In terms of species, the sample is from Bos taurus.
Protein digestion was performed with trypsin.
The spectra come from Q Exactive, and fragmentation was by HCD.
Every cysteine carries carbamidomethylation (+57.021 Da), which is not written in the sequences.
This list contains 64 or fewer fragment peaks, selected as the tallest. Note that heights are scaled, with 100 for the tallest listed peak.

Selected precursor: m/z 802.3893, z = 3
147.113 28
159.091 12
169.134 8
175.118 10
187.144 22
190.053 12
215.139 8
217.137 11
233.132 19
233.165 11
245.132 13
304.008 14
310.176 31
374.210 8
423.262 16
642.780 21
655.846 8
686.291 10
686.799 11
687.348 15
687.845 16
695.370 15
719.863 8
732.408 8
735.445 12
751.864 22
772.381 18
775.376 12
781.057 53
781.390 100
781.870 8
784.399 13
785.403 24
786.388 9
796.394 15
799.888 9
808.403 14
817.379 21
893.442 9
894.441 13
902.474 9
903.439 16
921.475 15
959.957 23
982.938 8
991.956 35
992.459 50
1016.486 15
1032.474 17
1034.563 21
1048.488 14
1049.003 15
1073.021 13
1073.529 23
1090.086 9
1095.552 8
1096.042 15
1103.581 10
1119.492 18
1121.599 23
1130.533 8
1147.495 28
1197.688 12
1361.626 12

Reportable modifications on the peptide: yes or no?
Yes, it bears oxidation on M1.

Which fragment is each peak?
781.390 (prec-CH4SO+++ M+1); 781.057 (prec-CH4SO+++); 992.459 (b16++ M+1); 991.956 (b16++); 310.176 (y2+); 147.113 (y1+); 1147.495 (y9+); 1121.599 (b9+); 1073.529 (y17++ M+1); 751.864 (b12++); 1034.563 (b8+); 817.379 (b13++); 642.780 (y10++); 233.132 (a2+); 772.381 (y6+); 1032.474 (y8+); 423.262 (y3+); 903.439 (y7+); 687.845 (b11++ M+1); 921.475 (b7+); 687.348 (b11++); 796.394 (prec-H2O+++); 1016.486 (y16++); 1048.488 (b17++); 808.403 (b6+); 1073.021 (y17++); 686.291 (y11++); 1103.581 (b9-H2O+); 982.938 (b16-H2O++); 374.210 (b3+)

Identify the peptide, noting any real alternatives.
{"M[Oxidation]IIYRDLISHDEMFSDIYK": "secure, 99%"}

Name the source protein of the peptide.
Translationally-controlled tumor protein (TPT1, Q5E984), residues 1 to 19 (shared; other genes: 1).